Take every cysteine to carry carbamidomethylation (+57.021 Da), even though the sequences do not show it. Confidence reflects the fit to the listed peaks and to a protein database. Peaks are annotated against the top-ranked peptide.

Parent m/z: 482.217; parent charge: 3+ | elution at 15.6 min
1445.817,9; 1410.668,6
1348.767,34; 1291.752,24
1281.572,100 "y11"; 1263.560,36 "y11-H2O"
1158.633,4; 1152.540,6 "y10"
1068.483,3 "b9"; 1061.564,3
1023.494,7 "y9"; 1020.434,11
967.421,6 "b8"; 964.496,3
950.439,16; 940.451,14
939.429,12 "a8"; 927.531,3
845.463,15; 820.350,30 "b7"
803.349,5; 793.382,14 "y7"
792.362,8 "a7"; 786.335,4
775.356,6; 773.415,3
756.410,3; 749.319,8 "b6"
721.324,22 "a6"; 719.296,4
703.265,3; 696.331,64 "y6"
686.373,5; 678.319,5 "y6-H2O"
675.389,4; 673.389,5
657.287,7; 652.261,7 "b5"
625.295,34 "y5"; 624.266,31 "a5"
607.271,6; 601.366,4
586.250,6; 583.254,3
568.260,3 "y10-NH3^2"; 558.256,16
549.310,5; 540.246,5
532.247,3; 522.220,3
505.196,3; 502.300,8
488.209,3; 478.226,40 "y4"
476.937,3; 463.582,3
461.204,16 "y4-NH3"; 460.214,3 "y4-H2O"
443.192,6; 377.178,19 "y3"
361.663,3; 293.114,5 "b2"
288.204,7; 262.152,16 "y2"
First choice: YEEMVPAFTDSR
Confidence: 75%
Neutral mass: 1443.629 Da

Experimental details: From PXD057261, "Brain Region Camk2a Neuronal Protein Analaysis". The sample was prepared from Mus musculus. Camk2a+ excitatory neurons in mice were labelled in vivo with a cell-type-specific BONCAT tool (mutant PheRS expressed under Camk2a-Cre), brain regions were dissected, and labelled nascent proteins were enriched and analysed by LC-MS. These runs compare cortex from a BONCAT transgenic mouse with a wild-type background control to identify labelled neuronal proteins. Conditions of this sample: extract: BONCAT-labelled protein enrichment (DBCO beads). The proteins had been digested by trypsin. MS used: timsTOF Pro.